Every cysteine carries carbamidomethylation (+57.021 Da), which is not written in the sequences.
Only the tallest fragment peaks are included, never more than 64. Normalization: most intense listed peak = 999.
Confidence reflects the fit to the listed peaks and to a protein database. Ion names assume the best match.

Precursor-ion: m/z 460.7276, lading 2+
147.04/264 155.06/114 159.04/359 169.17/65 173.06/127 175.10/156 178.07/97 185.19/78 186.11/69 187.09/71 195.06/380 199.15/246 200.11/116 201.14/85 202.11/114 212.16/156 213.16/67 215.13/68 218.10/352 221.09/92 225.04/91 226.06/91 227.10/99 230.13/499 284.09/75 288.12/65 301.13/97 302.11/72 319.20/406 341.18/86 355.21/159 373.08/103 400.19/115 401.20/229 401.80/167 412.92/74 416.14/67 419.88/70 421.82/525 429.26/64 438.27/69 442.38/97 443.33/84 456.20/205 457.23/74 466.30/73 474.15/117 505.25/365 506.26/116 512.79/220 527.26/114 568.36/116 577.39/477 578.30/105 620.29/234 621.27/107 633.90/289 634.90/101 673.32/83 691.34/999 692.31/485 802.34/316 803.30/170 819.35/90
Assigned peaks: 147.04 = y1 +K; 218.10 = y2 +A; 319.20 = y3 +T; 505.25 = y4 +W; 620.29 = y5 +D; 691.34 = y6 +A; 819.35 = y7 +Q; 230.13 = b2 +TQ; 301.13 = b3 +A; 416.14 = b4 +D; 673.32 = y6-H2O; 802.34 = y7-NH3; 212.16 = b2-H2O; 284.09 = b3-NH3; 202.11 = a2; 159.04 = immonium W; 506.26 = y4 iso1; 621.27 = y5 iso1; 692.31 = y6 iso1; 803.30 = y7-NH3 iso1
Rank 1: TQADWTAK
Match confidence: 99%
Modified residues: none
Chemical formula: C40H61N11O14
Share of listed intensity explained: 47%
Source protein: Myosin-10 (MYH10, P35580)
Peptide ends: one end was not made by the enzyme
Order taken from the database: none

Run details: The biological source of the sample is Homo sapiens. Enzyme used for proteolysis: trypsin. Spectra from Orbitrap Fusion, fragmentation method HCD. Fragment masses are of low resolution, good to about 0.5 m/z.